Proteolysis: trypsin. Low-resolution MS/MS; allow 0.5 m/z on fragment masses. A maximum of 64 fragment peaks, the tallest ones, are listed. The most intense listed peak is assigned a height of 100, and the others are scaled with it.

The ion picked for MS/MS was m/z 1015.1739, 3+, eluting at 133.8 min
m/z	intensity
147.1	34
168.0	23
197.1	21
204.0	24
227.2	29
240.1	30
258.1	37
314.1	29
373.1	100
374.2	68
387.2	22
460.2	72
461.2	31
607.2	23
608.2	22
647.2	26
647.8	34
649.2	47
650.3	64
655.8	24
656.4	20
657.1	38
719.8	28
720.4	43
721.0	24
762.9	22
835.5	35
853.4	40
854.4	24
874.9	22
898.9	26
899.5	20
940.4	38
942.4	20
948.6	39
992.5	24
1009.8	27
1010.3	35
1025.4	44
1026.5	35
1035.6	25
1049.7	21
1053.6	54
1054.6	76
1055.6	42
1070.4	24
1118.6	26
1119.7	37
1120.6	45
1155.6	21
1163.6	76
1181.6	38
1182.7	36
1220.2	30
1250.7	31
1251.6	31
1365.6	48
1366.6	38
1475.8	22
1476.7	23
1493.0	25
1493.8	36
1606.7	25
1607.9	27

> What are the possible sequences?
FRTEDGFSLKEQLQDMGLIDLFSPEK
Certainty: 99%
Alternative assignments: none in contention

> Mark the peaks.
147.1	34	y1
168.0	23	?
197.1	21	?
204.0	24	?
227.2	29	?
240.1	30	?
258.1	37	?
314.1	29	?
373.1	100	y3
374.2	68	?
387.2	22	b3-18
460.2	72	y4
461.2	31	?
607.2	23	y5
608.2	22	?
647.2	26	?
647.8	34	?
649.2	47	b5
650.3	64	?
655.8	24	b11^2 or b17-18^3
656.4	20	?
657.1	38	?
719.8	28	b12^2
720.4	43	y6
721.0	24	?
762.9	22	?
835.5	35	y7
853.4	40	b7
854.4	24	b7 iso1
874.9	22	?
898.9	26	?
899.5	20	?
940.4	38	b8
942.4	20	?
948.6	39	y8
992.5	24	?
1009.8	27	?
1010.3	35	?
1025.4	44	?
1026.5	35	?
1035.6	25	?
1049.7	21	?
1053.6	54	b9
1054.6	76	?
1055.6	42	?
1070.4	24	?
1118.6	26	y10
1119.7	37	?
1120.6	45	?
1155.6	21	?
1163.6	76	b10-18
1181.6	38	b10
1182.7	36	?
1220.2	30	?
1250.7	31	?
1251.6	31	?
1365.6	48	?
1366.6	38	?
1475.8	22	?
1476.7	23	?
1493.0	25	?
1493.8	36	?
1606.7	25	?
1607.9	27	?

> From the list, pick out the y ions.
y1, y3, y4, y5, y6, y7, y8 and y10.

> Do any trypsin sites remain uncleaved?
Number missed: 2, directly after R2 and K10.

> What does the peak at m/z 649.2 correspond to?
m/z 649.2 is assigned as b5, that is, the first 5 residues (FRTED), charge 1+.